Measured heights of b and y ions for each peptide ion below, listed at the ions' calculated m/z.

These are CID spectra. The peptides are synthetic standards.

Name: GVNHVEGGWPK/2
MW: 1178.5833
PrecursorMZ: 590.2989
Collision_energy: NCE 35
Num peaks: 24
244.166 368 y2
254.137 46 b5++
271.140 21 b3
347.169 14 b7++
375.680 51 b8++
386.703 73 y7++
408.199 154 b4
430.245 77 y3
455.233 496 y8++
468.720 142 b9++
487.266 116 y4
507.267 459 b5
512.254 999 y9++
517.246 243 b10++
544.288 510 y5
636.310 184 b6
673.330 640 y6
693.331 73 b7
750.353 212 b8
772.399 577 y7
909.458 259 y8
936.432 804 b9
1023.501 148 y9
1033.485 95 b10

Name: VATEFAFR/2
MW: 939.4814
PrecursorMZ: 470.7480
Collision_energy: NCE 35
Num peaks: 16
171.113 221 b2
175.119 36 y1
272.160 81 b3
322.187 133 y2
335.171 5 y5++
385.695 514 y6++
393.224 181 y3
401.203 116 b4
421.214 18 y7++
540.293 469 y4
548.271 78 b5
619.309 79 b6
669.336 204 y5
766.377 31 b7
770.383 999 y6
841.420 84 y7

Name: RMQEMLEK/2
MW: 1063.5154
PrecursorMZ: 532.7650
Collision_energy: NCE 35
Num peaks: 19
273.129 4 b4++
276.155 114 y2
288.149 27 b2
325.165 2 y5++
338.649 10 b5++
389.194 102 y6++
389.239 102 y3
395.191 26 b6++
416.207 60 b3
454.714 6 y7++
459.712 18 b7++
520.280 268 y4
545.250 418 b4
649.323 37 y5
676.291 484 b5
777.381 21 y6
789.375 865 b6
908.422 50 y7
918.417 999 b7

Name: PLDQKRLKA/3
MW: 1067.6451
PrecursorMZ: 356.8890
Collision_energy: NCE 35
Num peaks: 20
166.121 1 y3++
211.144 111 b2
218.150 16 y2
244.171 19 y4++
291.666 5 b5++
308.219 13 y5++
326.171 593 b3
331.234 13 y3
369.716 18 b6++
372.248 558 y6++
426.259 16 b7++
429.761 999 y7++
454.230 13 b4
486.303 905 y8++
487.335 432 y4
490.306 357 b8++
582.325 3 b5
615.430 15 y5
738.426 3 b6
743.489 3 y6

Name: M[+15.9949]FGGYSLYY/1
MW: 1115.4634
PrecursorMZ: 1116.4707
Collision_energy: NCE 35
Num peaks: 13
345.145 25 y2
352.133 5 b3
409.154 22 b4
458.229 14 y3
545.261 27 y4
572.217 141 b5
659.249 76 b6
708.324 293 y5
765.345 23 y6
772.333 451 b7
822.367 102 y7
935.397 999 b8
969.435 9 y8

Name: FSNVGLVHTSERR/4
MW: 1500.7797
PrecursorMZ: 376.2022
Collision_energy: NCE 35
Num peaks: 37
166.114 26 y2++
175.119 10 y1
183.103 3 y4+++
216.786 5 y5+++
230.635 4 y3++
235.108 136 b2
262.472 41 y6+++
274.151 3 y4++
295.495 52 y7+++
324.675 31 y5++
331.220 22 y2
333.189 34 y8+++
349.151 23 b3
352.197 175 y9+++
385.219 81 y10+++
393.204 113 y6++
423.234 310 y11+++
427.730 4 b8++
442.738 153 y7++
443.230 78 b12+++
448.219 30 b4
452.244 423 y12+++
460.263 5 y3
478.253 10 b9++
499.281 109 y8++
505.241 22 b5
527.791 999 y9++
547.295 3 y4
577.325 196 y10++
586.291 3 b11++
618.325 21 b6
634.347 12 y11++
648.342 1 y5
717.393 1 b7
854.452 1 b8
884.470 1 y7
997.554 1 y8

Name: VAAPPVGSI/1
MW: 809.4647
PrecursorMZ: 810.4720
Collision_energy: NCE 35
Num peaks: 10
242.150 1 b3
339.203 5 b4
436.255 6 b5
472.277 19 y5
535.324 71 b6
569.329 999 y6
592.345 81 b7
640.366 191 y7
679.377 118 b8
711.404 5 y8

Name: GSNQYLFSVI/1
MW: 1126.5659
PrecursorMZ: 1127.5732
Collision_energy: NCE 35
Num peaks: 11
387.162 9 b4
465.271 2 y4
550.226 23 b5
578.355 9 y5
663.310 120 b6
741.418 21 y6
810.378 256 b7
869.477 14 y7
897.410 195 b8
983.520 8 y8
996.479 999 b9

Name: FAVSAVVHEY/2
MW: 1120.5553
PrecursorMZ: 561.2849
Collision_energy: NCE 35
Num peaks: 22
182.081 73 y1
219.113 456 b2
311.124 46 y2
318.181 196 b3
359.182 97 y6++
402.698 9 y7++
405.213 109 b4
406.227 23 b8++
448.183 423 y3
452.232 215 y8++
470.748 238 b9++
476.250 235 b5
547.251 426 y4
575.319 157 b6
646.320 524 y5
674.387 167 b7
717.357 335 y6
804.389 999 y7
811.446 138 b8
903.457 693 y8
940.489 168 b9
974.494 47 y9

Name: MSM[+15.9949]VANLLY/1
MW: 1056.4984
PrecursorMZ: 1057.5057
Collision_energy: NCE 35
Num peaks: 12
366.115 11 b3
408.249 6 y3
465.184 11 b4
522.292 21 y4
536.221 18 b5
593.329 11 y5
650.264 29 b6
692.398 15 y6
763.348 254 b7
839.433 9 y7
876.432 999 b8
926.465 6 y8